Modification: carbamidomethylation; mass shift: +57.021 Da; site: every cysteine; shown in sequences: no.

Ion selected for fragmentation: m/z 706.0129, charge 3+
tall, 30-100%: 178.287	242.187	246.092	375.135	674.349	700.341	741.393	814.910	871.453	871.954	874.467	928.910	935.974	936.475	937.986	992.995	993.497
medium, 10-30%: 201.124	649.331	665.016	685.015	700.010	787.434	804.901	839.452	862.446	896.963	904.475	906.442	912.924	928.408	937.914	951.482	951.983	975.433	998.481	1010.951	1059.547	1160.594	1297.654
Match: MNELM[+15.9949]ALHTGQSLEQIER
Reliability: secure, 99%
Intensity explained: 66%; Protein's organism: Escherichia coli; Order not shown by the fragments: A6-L7, G10-Q11, E14-R18
Peak annotations: 201.124 [int SL] | 246.092 [b2] | 375.135 [b3] | 649.331 [y11(2+)] | 674.349 [y5] | 700.010 [p-H2O(3+)] | 700.341 [p-NH3(3+)] | 741.393 [y13(2+)] | 787.434 [y6] | 814.910 [y14(2+)] | 839.452 [y15-CH4SO(2+)] | 862.446 [y15-H2O(2+)] | 871.453 [y15(2+)] | 871.954 [y15(2+) iso1] | 874.467 [y7] | 935.974 [y16(2+)] | 936.475 [y16(2+) iso1] | 992.995 [y17(2+)] | 993.497 [y17(2+) iso1] | 1059.547 [y9] | 1160.594 [y10] | 1297.654 [y11]

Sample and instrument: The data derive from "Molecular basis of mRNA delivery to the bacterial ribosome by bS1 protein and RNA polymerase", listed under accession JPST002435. Sample species: Escherichia coli. Whole-cell cross-linking of E. coli, RpoB pull-down, digestion, peptide size-exclusion chromatography fractionation; LC-MS/MS on Orbitrap Fusion Lumos. Recorded for this sample: fraction: peptide SEC fraction 8. Proteolysis: trypsin. Spectra were recorded on Orbitrap Fusion Lumos using HCD fragmentation.